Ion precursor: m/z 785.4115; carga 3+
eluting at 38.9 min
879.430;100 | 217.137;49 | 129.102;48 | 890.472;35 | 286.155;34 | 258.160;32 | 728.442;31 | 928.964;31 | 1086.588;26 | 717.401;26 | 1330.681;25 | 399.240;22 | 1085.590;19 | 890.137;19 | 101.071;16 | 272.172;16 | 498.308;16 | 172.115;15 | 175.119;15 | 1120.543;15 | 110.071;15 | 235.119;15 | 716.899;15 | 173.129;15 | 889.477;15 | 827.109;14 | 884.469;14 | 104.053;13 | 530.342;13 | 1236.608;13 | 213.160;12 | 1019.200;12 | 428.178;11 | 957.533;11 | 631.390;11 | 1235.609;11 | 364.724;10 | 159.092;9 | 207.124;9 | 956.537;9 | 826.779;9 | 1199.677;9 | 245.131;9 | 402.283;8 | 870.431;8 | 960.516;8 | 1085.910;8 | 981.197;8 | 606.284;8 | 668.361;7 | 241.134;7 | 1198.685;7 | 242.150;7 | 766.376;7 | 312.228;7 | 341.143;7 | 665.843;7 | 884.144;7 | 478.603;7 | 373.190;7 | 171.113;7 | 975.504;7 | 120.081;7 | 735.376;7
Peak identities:
175.12  y1 +R
1120.54  y10
1330.68  y12 +PI
665.84  y12 2+
766.38  y14 2+ +NS
879.43  y16 2+ +PE
928.96  y17 2+ +V
286.16  b2 +WV
399.24  b3 +L
498.31  b4 +V
870.43  y16-H2O 2+
258.16  a2
312.23  int(VLV)
341.14  int(PEN)
428.18  int(PENS)
101.07  Q immonium
159.09  W immonium
Possible peptides:
- WVLVVPENSPITCAEDLQGKR 0.90
Mods: none; Elemental formula: C104H168N28O32S; Intensity explained: 36%; Cleavages seen: 8 of 20; From protein: ATP phosphoribosyltransferase (hisG, B2UR48); Position in protein: 99-119; Organism: Akkermansia muciniphila; Residues the ladder does not order: W1-V2, P6-E7, N8-S9, P10-I11, T12-K20

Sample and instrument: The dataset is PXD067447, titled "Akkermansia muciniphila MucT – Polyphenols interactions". Source organism: Akkermansia muciniphila ATCC BAA-835. Conditions of this sample: strain: MucT (ATCC BAA-835); material: cells; medium: basal medium; treatment: vehicle control; time: 21 h. The digesting enzyme was trypsin. The instrument was Orbitrap Exploris 480, and the fragmentation method was HCD.